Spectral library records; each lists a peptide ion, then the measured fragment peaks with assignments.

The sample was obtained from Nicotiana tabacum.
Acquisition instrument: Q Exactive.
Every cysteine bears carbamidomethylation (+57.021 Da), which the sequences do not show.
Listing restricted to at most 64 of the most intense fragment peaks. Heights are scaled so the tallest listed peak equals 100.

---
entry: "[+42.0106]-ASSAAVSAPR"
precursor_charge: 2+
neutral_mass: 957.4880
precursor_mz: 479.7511
productMz: [70.066,72.081,74.061,84.045,84.081,86.060,86.097,87.056,92.017,110.072,114.055,120.081,129.102,130.065,131.082,136.076,147.113,157.061,159.077,160.043,173.129,175.072,175.119,178.053,183.076,201.087,201.123,205.097,210.025,211.009,218.150,221.128,228.097,230.114,242.113,244.165,246.107,250.050,252.036,252.098,255.145,265.632,270.108,272.172,284.007,288.118,317.145,319.139,323.136,330.094,341.145,343.208,359.156,430.191,430.241,491.220,529.310,530.242,530.328,600.346,639.287,671.383,758.413,810.351]
intensity: [27.6,26.2,8.7,6.8,20.3,9.8,53.9,14.9,9.8,10.9,21.8,65.8,24.3,9.4,8.1,9.5,10.3,8.0,9.9,6.9,22.3,6.7,25.1,41.5,13.3,21.1,12.4,8.8,11.5,8.0,19.3,6.9,14.0,6.4,9.0,9.2,6.2,9.4,15.0,46.7,20.7,9.8,67.5,18.4,8.0,12.7,9.5,6.6,6.9,9.2,56.2,24.4,39.4,22.6,82.3,14.7,70.7,12.1,9.4,100.0,6.9,40.9,23.7,6.5]
assignment: ["imm(P)","imm(V)",null,null,null,"a1",null,null,null,null,"b1",null,null,null,"internal SA-CO",null,null,"internal SS-H2O","internal SA",null,null,"internal SS","y1",null,"b2-H2O","b2",null,null,null,null,null,null,"internal SSA-H2O","internal SAA",null,null,"internal SSA",null,null,null,"y2-NH3",null,"b3-H2O","y2",null,"b3","internal SSAA",null,null,null,"b4-H2O","y3","b4","b5","y4",null,"y5",null,null,"y6",null,"y7","y8",null]
Certainty: 99%

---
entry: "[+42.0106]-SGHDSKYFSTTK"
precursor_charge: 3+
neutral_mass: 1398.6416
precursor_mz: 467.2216
productMz: [101.072,102.055,110.072,120.081,129.102,130.050,130.086,136.076,147.113,159.113,169.134,173.129,175.072,175.119,187.108,187.145,195.088,199.181,201.123,216.135,217.137,219.134,221.129,225.099,231.113,231.151,236.034,248.160,249.124,276.170,283.145,296.136,324.128,344.198,349.208,364.026,374.194,374.739,383.710,393.745,395.181,400.174,405.209,416.261,424.209,436.240,439.157,447.015,449.706,481.257,526.192,529.347,583.311,629.350,632.363,635.806,654.285,658.389,662.331,688.374,746.372,748.475,788.466,819.410]
intensity: [4.7,10.4,16.7,30.1,100.0,7.3,16.5,35.3,23.4,18.2,17.0,5.7,4.5,14.5,5.9,7.7,5.9,4.5,7.7,4.0,21.2,8.3,4.4,4.1,3.9,4.0,5.0,6.2,5.9,10.9,5.6,4.6,7.3,4.9,5.1,4.5,10.5,6.8,6.8,11.6,6.5,4.6,6.9,8.2,5.4,14.4,18.8,6.6,6.7,6.2,6.3,14.1,18.4,4.2,4.4,6.0,5.9,43.9,5.4,32.0,12.6,17.1,6.5,11.1]
assignment: [null,"a1","imm(H)","imm(F)","y1-H2O","b1","y1-NH3","imm(Y)","y1",null,null,null,null,null,null,null,null,null,null,null,null,null,null,null,null,null,null,"y2",null,null,null,"a3","b3",null,"y3",null,null,null,null,null,null,"b7-H2O 2+",null,null,"y11 3+","y4","b4",null,null,"y8 2+","b5",null,"y5",null,null,"y11 2+","b6",null,null,null,"y6",null,null,null]
Certainty: 99%